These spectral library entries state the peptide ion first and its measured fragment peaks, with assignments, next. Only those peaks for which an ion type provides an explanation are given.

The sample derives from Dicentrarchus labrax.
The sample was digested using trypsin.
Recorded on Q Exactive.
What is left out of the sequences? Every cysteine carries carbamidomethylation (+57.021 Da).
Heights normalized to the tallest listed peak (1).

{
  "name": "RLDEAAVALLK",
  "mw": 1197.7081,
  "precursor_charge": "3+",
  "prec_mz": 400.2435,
  "peaks": {"84.045": [0.08, "imm. E-H2O"], "84.081": [0.25, "imm. K-NH3"], "86.097": [1.00, "imm. L/I"], "102.055": [0.07, "imm. E"], "129.102": [0.41, "y1-H2O+"], "130.086": [0.13, "y1-NH3+"], "147.113": [0.22, "y1+"], "242.150": [0.07, "int. AAV"], "242.186": [0.05, "y2-H2O+"], "260.197": [0.15, "y2+"], "284.196": [0.04, "int. VAL"], "355.234": [0.04, "int. AVAL"], "373.281": [0.07, "y3+"], "385.219": [0.21, "b3+"], "444.318": [0.24, "y4+"], "486.267": [0.07, "a4+"], "514.262": [0.35, "b4+"], "543.385": [0.12, "y5+"], "585.299": [0.23, "b5+"], "614.423": [0.08, "y6+"], "628.340": [0.06, "a6+"], "656.334": [0.15, "b6+"]}
}
Confidence: 0.99

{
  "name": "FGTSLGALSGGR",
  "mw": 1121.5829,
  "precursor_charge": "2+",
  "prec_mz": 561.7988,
  "peaks": {"86.097": [0.63, "imm. L/I"], "120.081": [0.49, "imm. F"], "158.092": [0.03, "y1-NH3+"], "159.076": [0.04, "int. GT"], "171.076": [0.07, "int. TS-H2O"], "173.128": [0.04, "int. SL-CO"], "175.119": [0.08, "y1+"], "177.102": [0.05, "a2+"], "189.087": [0.03, "int. TS"], "201.123": [0.04, "int. SL"], "205.097": [0.24, "b2+"], "288.134": [0.05, "b3-H2O+"], "289.162": [0.06, "y3+"], "306.144": [0.10, "b3+"], "359.167": [0.04, "y4-NH3+"], "375.166": [0.08, "b4-H2O+"], "376.193": [0.19, "y4+"], "450.748": [0.04, "y10-H2O++"], "488.250": [0.04, "b5-H2O+"], "489.278": [0.20, "y5+"], "617.336": [1.00, "y7+"], "712.409": [0.10, "y8-H2O+"], "730.419": [0.29, "y8+"], "817.451": [0.20, "y9+"], "918.500": [0.05, "y10+"], "975.517": [0.03, "y11+"], "976.520": [0.03, "y11+ iso1"]}
}
Confidence: 0.99

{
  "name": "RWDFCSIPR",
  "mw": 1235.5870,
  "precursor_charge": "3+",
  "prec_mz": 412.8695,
  "peaks": {"86.097": [0.46, "imm. L/I"], "112.087": [0.06, "imm. R-NH3"], "120.081": [1.00, "imm. F"], "133.043": [0.20, "imm. C(cam)"], "157.108": [0.04, "y1-H2O+"], "158.092": [0.03, "y1-NH3+"], "173.129": [0.07, "int. SI-CO"], "175.119": [0.23, "y1+"], "201.124": [0.02, "int. SI"], "255.145": [0.19, "y2-NH3+"], "272.172": [0.47, "y2+"], "298.176": [0.03, "int. SIP"], "343.187": [0.04, "b2+"], "385.255": [0.07, "y3+"], "441.187": [0.04, "b3-NH3+"], "458.214": [0.81, "b3+"], "472.288": [0.54, "y4+"], "577.286": [0.05, "a4+"], "605.280": [0.16, "b4+"], "632.320": [0.11, "y5+"], "834.333": [0.03, "b6-H2O+"]}
}
Confidence: 0.99